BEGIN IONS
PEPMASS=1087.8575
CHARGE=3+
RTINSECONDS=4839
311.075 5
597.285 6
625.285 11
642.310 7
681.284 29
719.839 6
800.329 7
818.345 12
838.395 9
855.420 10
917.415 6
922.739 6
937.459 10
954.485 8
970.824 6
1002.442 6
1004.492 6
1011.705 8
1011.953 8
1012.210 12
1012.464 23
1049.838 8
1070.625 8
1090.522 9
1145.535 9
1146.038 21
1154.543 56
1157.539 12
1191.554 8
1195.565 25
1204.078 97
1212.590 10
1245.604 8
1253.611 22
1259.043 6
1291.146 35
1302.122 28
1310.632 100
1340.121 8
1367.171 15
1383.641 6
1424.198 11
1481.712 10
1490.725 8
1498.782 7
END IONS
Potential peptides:
#1 LGEDNINVVEGNEQFISASKSIVHPSYNSN: fairly confident, 90%
Precursor error: -2.4 ppm; Bond coverage: 13 of 29; Source protein: Serine protease 1 (PRSS1, P00760); Organism: Bos taurus; Measured neutral mass: 3260.551 Da; Stretches of unproven order: L1-E3, E10-N12, Q14-I16, S17-I22, P25-N30
Annotated peaks: 1310.632: y24++ | 1204.078: y22++ | 1154.543: y21++ | 1291.146: b24++ | 681.284: y6 | 1302.122: y24-NH3++ | 1195.565: y22-NH3++ | 1253.611: y23++ | 1146.038: y21-NH3++ | 1367.171: y25++ | 818.345: y7 | 625.285: b6-NH3 | 1424.198: y26++ | 1481.712: y27++ | 855.420: b8 | 937.459: b9-NH3 | 1145.535: y21-H2O++ | 838.395: b8-NH3 | 954.485: b9 | 1490.725: y14 | 642.310: b6 | 800.329: y7-H2O | 917.415: y8 | 1004.492: y18++ | 1383.641: b13

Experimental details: Biological source: Mus musculus. Sample details: strain: mouse embryonic stem cells; material: nuclear extract; treatment: DSSO cross-linking; extract: anti-ARID1A immunoprecipitation, high-pH reversed-phase fractionated. Protease used: trypsin. MS instrument: Orbitrap Fusion Lumos | fragmentation: CID.